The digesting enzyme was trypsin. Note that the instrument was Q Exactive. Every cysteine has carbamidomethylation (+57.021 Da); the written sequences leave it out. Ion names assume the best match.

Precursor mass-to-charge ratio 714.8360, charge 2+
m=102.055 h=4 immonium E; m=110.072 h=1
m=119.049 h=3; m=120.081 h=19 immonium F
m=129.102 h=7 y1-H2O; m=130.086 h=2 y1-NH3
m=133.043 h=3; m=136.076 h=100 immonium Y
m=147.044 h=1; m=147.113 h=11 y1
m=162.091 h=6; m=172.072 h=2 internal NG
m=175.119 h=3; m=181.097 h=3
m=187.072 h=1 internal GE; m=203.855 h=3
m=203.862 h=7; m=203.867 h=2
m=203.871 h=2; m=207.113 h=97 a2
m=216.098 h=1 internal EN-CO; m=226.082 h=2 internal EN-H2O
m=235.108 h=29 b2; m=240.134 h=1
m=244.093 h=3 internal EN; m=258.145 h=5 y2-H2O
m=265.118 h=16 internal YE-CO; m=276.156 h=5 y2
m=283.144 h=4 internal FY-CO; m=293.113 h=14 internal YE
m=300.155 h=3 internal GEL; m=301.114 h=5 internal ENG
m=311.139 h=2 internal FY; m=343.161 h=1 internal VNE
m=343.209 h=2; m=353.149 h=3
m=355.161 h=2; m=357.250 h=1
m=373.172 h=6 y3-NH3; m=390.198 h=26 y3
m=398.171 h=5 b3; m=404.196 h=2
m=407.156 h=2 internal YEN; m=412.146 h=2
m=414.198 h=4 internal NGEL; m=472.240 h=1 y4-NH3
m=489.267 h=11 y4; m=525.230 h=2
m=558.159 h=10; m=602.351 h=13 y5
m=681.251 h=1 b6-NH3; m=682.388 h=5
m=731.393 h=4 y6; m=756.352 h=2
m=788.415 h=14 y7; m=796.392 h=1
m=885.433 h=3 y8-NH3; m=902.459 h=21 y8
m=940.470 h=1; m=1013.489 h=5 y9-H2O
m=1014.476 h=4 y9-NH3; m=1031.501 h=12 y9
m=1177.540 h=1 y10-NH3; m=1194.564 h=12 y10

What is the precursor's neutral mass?
1427.657 Da = 2 × (m/z − 1.00728).

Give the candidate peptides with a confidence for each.
SFYENGELVNEK
Probability correct: 0.99

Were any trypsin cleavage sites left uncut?
Count: 0.

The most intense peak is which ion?
You are looking at immonium Y at m/z 136.076, which corresponds to the immonium ion of tyrosine.

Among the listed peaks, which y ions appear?
y1, y2, y3, y4, y5, y6, y7, y8, y9 and y10.

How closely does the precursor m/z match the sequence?
Error in ppm: +0.4 (calculated m/z 714.8357).